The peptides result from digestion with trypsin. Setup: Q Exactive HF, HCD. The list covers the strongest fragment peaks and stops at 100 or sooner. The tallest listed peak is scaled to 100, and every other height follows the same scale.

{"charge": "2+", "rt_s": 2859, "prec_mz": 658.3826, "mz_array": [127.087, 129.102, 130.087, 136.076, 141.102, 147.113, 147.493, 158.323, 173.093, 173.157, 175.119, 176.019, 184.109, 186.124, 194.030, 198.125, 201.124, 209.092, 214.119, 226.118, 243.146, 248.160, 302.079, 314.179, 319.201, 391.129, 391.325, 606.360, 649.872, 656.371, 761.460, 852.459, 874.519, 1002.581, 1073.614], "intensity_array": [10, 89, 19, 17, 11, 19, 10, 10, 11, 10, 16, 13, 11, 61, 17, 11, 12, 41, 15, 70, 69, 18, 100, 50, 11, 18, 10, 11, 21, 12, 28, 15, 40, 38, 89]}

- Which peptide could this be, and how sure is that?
  NKAQLIETVATK (prob. 0.99)

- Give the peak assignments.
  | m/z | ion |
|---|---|
| 147.113 | y1 |
| 248.160 | y2 |
| 319.201 | y3 |
| 874.519 | y8 |
| 1002.581 | y9 |
| 1073.614 | y10 |
| 243.146 | b2 |
| 314.179 | b3 |
| 129.102 | y1-H2O |
| 130.087 | y1-NH3 |
| 226.118 | b2-NH3 |
| 649.872 | p-NH3++ |
| 173.093 | int(AT) |
| 201.124 | int(TV) |

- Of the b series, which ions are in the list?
  b2 and b3.

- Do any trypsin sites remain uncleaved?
  1 altogether: after K2.

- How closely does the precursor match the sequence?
  Theoretical m/z 658.3826; mass error -0.1 ppm.

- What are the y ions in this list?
  y1, y2, y3, y8, y9 and y10.